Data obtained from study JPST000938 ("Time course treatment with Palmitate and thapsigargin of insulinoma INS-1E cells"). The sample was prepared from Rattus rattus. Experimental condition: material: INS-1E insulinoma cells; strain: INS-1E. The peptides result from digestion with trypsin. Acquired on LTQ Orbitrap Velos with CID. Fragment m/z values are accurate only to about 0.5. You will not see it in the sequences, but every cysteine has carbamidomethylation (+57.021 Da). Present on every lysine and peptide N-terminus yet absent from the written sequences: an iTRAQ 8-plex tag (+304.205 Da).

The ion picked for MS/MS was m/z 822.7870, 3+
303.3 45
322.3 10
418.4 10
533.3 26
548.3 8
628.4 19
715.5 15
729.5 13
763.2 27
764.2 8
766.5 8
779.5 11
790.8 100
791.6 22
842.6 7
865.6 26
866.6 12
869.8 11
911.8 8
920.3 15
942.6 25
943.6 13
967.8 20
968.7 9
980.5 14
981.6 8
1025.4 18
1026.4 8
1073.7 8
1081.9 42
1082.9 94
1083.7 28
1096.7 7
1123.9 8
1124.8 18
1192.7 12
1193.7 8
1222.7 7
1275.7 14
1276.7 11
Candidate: IDFFDYSKLTPLDQR
Assignment confidence: high
Formula: C100[13C]14H176N26[15N]2O32
Monoisotopic mass: 2465.3416 Da
Precursor mass error: -1.0 ppm
Share of listed intensity explained: 48%
Order taken from the database: F3-D5, Y6-S7, P11-D13, Q14-R15
Ions assigned: 1082.9 (b13^2); 303.3 (y2); 763.2 (y10^2); 533.3 (b2); 942.6 (b5); 967.8 (y13^2); 628.4 (y5); 1025.4 (b12^2 or y14^2); 920.3 (b10^2); 943.6 (b5 iso1); 729.5 (y6); 1192.7 (b7); 869.8 (b9^2); 418.4 (b1); 1073.7 (b13-18^2); 1193.7 (b7 iso1); 842.6 (y7)